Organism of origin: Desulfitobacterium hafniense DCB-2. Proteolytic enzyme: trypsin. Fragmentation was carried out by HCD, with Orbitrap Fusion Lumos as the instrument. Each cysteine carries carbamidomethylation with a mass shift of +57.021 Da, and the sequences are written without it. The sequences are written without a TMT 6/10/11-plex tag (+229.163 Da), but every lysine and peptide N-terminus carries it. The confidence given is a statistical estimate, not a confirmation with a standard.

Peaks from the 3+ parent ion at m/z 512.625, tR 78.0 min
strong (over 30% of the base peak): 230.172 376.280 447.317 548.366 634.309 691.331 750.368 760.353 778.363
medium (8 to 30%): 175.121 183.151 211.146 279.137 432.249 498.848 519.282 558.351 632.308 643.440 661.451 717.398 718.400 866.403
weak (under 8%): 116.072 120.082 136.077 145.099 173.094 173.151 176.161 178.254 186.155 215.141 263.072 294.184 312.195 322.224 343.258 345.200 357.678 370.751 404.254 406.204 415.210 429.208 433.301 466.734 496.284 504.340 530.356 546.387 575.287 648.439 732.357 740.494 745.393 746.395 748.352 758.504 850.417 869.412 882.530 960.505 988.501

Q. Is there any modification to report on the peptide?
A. The answer is yes: oxidation on W1.

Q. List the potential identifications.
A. W[+15.9949]SDGSPLTAK (prob. 90%)

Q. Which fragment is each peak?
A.
548.366 → y(3)+
778.363 → b(5)+
376.280 → y(1)+
447.317 → y(2)+
760.353 → b(5)-H2O+
750.368 → a(5)+
230.172 → intact tag
691.331 → b(4)+
634.309 → b(3)+
183.151 → int(PL-CO)
432.249 → b(1)+
661.451 → y(4)+
643.440 → y(4)-H2O+
211.146 → int(PL)
519.282 → b(2)+
370.751 → y(5)-H2O++
322.224 → y(4)-H2O++
758.504 → y(5)+
145.099 → int(TA-CO)
312.195 → int(PLT)
740.494 → y(5)-H2O+
404.254 → a(1)+
294.184 → int(PLT-H2O)
960.505 → a(7)+
215.141 → int(LT)
530.356 → y(3)-H2O+
988.501 → b(7)+
173.094 → int(TA)

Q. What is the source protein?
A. Extracellular solute-binding protein family 5 (Dhaf_3016, B8FZX8), residues 108 to 117.

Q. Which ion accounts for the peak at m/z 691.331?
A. The annotation at m/z 691.331 is b(4)+, which stands for the first 4 residues (WSDG), charge 1+.

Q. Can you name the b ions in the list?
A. b1, b2, b3, b4, b5 and b7.